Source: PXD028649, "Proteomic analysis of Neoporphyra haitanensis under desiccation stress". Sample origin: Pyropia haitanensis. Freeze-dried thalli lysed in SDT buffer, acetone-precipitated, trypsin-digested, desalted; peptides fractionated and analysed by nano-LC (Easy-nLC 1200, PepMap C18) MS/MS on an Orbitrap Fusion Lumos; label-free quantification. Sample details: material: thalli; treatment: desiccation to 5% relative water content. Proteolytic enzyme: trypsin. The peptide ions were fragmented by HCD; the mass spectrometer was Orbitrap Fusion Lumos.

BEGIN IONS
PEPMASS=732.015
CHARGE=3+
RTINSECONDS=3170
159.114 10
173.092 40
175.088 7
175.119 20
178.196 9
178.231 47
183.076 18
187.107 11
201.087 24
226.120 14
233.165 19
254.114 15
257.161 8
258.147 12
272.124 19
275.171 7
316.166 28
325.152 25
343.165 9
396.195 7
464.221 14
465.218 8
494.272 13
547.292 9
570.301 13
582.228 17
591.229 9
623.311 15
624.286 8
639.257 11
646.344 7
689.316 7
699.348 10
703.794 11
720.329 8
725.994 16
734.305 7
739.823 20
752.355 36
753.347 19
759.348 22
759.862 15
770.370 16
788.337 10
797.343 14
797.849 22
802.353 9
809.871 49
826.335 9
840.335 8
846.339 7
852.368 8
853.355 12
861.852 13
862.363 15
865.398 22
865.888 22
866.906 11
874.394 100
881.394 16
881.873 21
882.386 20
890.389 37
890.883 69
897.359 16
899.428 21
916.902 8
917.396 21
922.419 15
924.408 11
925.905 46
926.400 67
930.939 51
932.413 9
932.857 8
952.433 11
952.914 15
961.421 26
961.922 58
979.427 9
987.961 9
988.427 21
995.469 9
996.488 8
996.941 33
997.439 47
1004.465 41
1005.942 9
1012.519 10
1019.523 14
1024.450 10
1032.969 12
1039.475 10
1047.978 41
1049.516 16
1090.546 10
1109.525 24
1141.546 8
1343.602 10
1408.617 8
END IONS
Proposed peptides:
- VSFIETSALDGSNVEEAFTR with a sodium ion in place of a proton (+21.982 Da) (unlocalised) (prob. 90%)
Protein match: Uncharacterized protein (I4F81_011293, A0ACC3CFD5); Position in protein: 148-167; Observed mass: 2193.023 Da
Interpreted peaks: 159.114 [a2]; 175.119 [y1]; 187.107 [b2]; 316.166 [b3-H2O]; 494.272 [y4]; 623.311 [y5]; 752.355 [y6]; 759.348 [y14++]; 809.871 [y15++]; 865.398 [y16-H2O++]; 865.888 [y16-NH3++]; 874.394 [y16++]; 922.419 [y17-NH3++]; 930.939 [y17++]; 995.469 [y18-H2O++]; 1004.465 [y18++]; 1039.475 [y19-NH3++]; 1047.978 [y19++]; 1109.525 [y10]; 1343.602 [b13]